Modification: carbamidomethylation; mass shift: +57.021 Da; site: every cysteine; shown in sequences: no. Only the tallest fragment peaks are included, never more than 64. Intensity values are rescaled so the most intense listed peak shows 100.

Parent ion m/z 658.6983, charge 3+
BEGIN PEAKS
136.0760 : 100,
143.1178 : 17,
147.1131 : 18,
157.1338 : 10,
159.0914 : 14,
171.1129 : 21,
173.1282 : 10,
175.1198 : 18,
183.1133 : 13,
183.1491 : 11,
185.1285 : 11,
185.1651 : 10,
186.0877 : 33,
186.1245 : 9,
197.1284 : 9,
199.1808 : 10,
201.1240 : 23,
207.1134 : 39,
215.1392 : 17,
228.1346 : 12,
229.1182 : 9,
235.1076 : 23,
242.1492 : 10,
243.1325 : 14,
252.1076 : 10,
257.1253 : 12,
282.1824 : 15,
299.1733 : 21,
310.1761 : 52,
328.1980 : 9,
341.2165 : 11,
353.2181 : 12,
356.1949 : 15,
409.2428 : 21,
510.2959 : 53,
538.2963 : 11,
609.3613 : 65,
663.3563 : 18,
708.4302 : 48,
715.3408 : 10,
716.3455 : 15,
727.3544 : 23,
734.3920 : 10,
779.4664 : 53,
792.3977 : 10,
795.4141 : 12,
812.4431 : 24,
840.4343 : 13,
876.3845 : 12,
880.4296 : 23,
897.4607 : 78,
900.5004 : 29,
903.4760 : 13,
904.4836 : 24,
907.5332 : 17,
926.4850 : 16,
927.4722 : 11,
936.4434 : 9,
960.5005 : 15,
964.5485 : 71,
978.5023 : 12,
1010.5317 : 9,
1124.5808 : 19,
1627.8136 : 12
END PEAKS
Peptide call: YALQHNLGLGGAAVVTVYK (0.99)
Mods: none
Theoretical neutral mass: 1973.0734 Da
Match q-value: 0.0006
Protein: propanoyl-CoA C-acyltransferase (SMACR_08249, A0A8S8ZMG0)
Observed mass: 1973.073 Da
Residues whose order the peaks leave open: Y1-A2, L3-N6
Fragment annotation: {"imm. Y": 136.0760, "int(LG-CO)": 143.1178, "y1": 147.1131, "int(AL-CO)": 157.1338, "int(LG)": 171.1129, "int(VT-CO)": 173.1282, "int(VT-H2O)": 183.1133, "int(AL)": 185.1285, "int(GGA)": 186.0877, "int(VT)": 201.1240, "a2": 207.1134, "int(NL)": 228.1346, "b2": 235.1076, "int(LQ)": 242.1492, "int(HN)": 252.1076, "int(GGAA)": 257.1253, "int(LGGA)": 299.1733, "y2": 310.1761, "int(LGLG)": 341.2165, "y3": 409.2428, "y4": 510.2959, "y5": 609.3613, "y6": 708.4302, "b6": 727.3544, "y7": 779.4664, "a7": 812.4431, "b7": 840.4343, "b8-NH3": 880.4296, "b8": 897.4607, "y9": 907.5332, "y10": 964.5485, "b9": 1010.5317, "b11": 1124.5808}

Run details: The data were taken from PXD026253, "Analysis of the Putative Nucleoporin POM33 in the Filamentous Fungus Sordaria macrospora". The sample is from Sordaria macrospora. Sample details: material: mycelium; medium: biomalt maize medium (BMM), liquid; time: 3 days growth; extract: anti-TagRFP-T pulldown, in-gel tryptic digest. Digested with trypsin. Data acquired on Q Exactive HF. The software merged each recognised isotope cluster into one peak at charge 1.